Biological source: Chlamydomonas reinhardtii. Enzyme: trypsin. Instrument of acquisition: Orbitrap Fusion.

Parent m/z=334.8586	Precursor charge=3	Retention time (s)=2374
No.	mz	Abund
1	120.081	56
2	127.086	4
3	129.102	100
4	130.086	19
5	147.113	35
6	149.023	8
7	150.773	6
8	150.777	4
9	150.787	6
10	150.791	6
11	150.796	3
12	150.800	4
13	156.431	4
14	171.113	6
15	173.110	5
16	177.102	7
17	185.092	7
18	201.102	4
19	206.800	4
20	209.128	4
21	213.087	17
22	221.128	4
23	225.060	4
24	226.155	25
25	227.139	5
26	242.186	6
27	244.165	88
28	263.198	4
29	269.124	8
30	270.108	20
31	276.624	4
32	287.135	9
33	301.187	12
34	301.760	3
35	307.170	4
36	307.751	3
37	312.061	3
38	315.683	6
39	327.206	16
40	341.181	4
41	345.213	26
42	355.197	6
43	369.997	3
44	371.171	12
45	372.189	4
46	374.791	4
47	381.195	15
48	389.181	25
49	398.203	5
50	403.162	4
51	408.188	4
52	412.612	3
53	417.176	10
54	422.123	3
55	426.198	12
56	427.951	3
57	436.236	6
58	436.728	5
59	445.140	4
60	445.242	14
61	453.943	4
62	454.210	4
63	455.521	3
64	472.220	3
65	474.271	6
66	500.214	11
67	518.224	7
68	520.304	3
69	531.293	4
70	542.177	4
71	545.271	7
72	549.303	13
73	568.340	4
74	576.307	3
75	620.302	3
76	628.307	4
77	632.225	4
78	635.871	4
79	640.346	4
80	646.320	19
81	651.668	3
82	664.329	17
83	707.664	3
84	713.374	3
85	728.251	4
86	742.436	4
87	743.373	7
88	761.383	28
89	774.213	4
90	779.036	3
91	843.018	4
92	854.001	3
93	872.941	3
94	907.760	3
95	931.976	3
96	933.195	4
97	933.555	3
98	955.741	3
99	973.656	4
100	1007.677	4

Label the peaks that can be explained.
  120.081 immonium F
  129.102 y(1)-H2O
  130.086 y(1)-NH3
  147.113 y(1)
  173.110 y(3)++
  185.092 int PD-CO
  213.087 int PD
  226.155 y(2)-H2O
  227.139 y(2)-NH3
  242.186 b(2)
  244.165 y(2)
  270.108 int PDG
  327.206 y(3)-H2O
  341.181 int KPD
  345.213 y(3)
  372.189 y(7)-H2O++
  381.195 y(7)++
  398.203 int KPDG
  417.176 int PDGF
  436.236 y(8)-H2O++
  436.728 y(8)-NH3++
  445.242 y(8)++
  474.271 y(4)-H2O
  518.224 int PDGFT
  531.293 y(5)-H2O
  549.303 y(5)
  640.346 b(6)-H2O
  646.320 y(6)-H2O
  664.329 y(6)
  743.373 y(7)-H2O
  761.383 y(7)

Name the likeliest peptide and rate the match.
LKPDGFTPK
Probability: 99%

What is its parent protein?
DUF1499 domain-containing protein (CHLRE_11g468750v5, A8JC47), residues 144 to 152.

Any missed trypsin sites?
No, none.

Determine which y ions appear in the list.
y1, y2, y3, y5, y6, y7 and y8.